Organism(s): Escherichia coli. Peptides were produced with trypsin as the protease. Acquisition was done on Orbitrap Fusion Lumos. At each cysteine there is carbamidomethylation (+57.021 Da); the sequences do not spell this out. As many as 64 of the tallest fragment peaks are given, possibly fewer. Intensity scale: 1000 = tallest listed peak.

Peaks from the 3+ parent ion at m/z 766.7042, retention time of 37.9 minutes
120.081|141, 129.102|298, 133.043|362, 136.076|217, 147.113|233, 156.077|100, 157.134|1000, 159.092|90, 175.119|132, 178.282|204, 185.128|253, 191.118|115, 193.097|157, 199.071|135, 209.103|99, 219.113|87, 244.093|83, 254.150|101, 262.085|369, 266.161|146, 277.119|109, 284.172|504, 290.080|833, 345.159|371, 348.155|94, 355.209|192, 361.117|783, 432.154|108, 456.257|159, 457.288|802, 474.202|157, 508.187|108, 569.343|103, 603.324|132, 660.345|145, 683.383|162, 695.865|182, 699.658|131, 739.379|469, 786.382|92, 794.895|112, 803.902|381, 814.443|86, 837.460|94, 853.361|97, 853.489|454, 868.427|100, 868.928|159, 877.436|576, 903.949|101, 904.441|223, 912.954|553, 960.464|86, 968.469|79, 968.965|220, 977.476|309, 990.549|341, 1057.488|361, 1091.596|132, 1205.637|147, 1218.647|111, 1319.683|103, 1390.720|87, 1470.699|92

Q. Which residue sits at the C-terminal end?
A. The residue is lysine (K).

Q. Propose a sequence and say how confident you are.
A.
1. AICEAFESANNTHGLNLTAHK, 0.99

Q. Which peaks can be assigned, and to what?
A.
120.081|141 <immonium F>, 129.102|298 <y1-H2O>, 133.043|362 <immonium C(cam)>, 136.076|217 <n/a>, 147.113|233 <y1>, 156.077|100 <n/a>, 157.134|1000 <a2>, 159.092|90 <n/a>, 175.119|132 <n/a>, 178.282|204 <n/a>, 185.128|253 <b2>, 191.118|115 <int. AF-CO>, 193.097|157 <n/a>, 199.071|135 <n/a>, 209.103|99 <int. AH>, 219.113|87 <int. AF>, 244.093|83 <n/a>, 254.150|101 <n/a>, 262.085|369 <int. CE-CO>, 266.161|146 <y2-H2O>, 277.119|109 <int. FE>, 284.172|504 <y2>, 290.080|833 <int. CE>, 345.159|371 <b3>, 348.155|94 <int. EAF>, 355.209|192 <y3>, 361.117|783 <int. CEA>, 432.154|108 <n/a>, 456.257|159 <y4>, 457.288|802 <n/a>, 474.202|157 <b4>, 508.187|108 <int. CEAF>, 569.343|103 <y5>, 603.324|132 <y11^2+>, 660.345|145 <y12^2+>, 683.383|162 <y6>, 695.865|182 <y13^2+>, 699.658|131 <n/a>, 739.379|469 <y14^2+>, 786.382|92 <n/a>, 794.895|112 <y15-H2O^2+>, 803.902|381 <y15^2+>, 814.443|86 <n/a>, 837.460|94 <n/a>, 853.361|97 <n/a>, 853.489|454 <y8>, 868.427|100 <y16-H2O^2+>, 868.928|159 <y16-NH3^2+>, 877.436|576 <y16^2+>, 903.949|101 <y17-H2O^2+>, 904.441|223 <y17-NH3^2+>, 912.954|553 <y17^2+>, 960.464|86 <n/a>, 968.469|79 <y18-H2O^2+>, 968.965|220 <y18-NH3^2+>, 977.476|309 <y18^2+>, 990.549|341 <y9>, 1057.488|361 <y19^2+>, 1091.596|132 <y10>, 1205.637|147 <y11>, 1218.647|111 <n/a>, 1319.683|103 <y12>, 1390.720|87 <y13>, 1470.699|92 <n/a>

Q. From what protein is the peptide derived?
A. Probable diguanylate cyclase DgcJ (dgcJ, P76237), residues 82 to 102.

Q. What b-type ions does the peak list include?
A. b2, b3 and b4.

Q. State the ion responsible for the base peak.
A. m/z 157.134 is due to a2, that is, the first 2 residues (AI), charge 1+, minus CO.

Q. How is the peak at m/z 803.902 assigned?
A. m/z 803.902 represents y15^2+, namely the last 15 residues (ESANNTHGLNLTAHK), charge 2+.